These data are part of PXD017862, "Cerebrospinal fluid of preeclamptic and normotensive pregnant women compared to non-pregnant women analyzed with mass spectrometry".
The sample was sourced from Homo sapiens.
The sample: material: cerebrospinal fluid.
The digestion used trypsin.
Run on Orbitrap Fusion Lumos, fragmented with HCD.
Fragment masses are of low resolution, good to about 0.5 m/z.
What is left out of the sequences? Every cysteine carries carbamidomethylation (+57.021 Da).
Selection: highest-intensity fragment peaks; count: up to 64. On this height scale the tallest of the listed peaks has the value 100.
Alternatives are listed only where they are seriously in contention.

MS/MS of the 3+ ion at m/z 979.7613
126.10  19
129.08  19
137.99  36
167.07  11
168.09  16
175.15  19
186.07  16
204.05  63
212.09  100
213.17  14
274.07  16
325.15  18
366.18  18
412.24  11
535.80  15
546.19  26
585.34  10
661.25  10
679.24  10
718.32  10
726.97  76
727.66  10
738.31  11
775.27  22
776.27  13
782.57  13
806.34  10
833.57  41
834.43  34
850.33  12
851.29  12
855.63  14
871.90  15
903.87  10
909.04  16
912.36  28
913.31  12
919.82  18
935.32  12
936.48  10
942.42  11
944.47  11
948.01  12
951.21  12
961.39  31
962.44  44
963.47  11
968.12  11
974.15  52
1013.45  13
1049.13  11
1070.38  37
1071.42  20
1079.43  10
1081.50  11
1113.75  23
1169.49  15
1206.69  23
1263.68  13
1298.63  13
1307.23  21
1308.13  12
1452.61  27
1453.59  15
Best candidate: PNISNGEEEEEKEPGEVGTHNDNQER (very high, 99%)
Calculated monoisotopic mass: 2936.2656 Da | Cleavages seen: 19 of 25 | Taxon: Homo sapiens | Observed mass: 2936.262 Da | Termini: one end was not made by the enzyme | Stretches of unproven order: P1-N2, G6-E7, P14-G15, N23-E25
Assigned peaks: 175.15 y1, 212.09 b2, 325.15 b3, 412.24 b4, 535.80 y9^2+, 546.19 y4, 585.34 y10^2+, 661.25 y5, 679.24 b12^2+, 726.97 y13^2+, 775.27 y6, 776.27 y6 isotope, 855.63 y15^2+, 871.90 y23^3+, 912.36 y7, 913.31 y7 isotope, 919.82 y16^2+, 942.42 a9, 1013.45 y8, 1049.13 y18^2+, 1070.38 y9, 1071.42 y9 isotope, 1113.75 y19^2+, 1169.49 y10, 1206.69 y21^2+, 1263.68 y22^2+, 1298.63 y11, 1307.23 y23^2+, 1452.61 y13, 1453.59 y13 isotope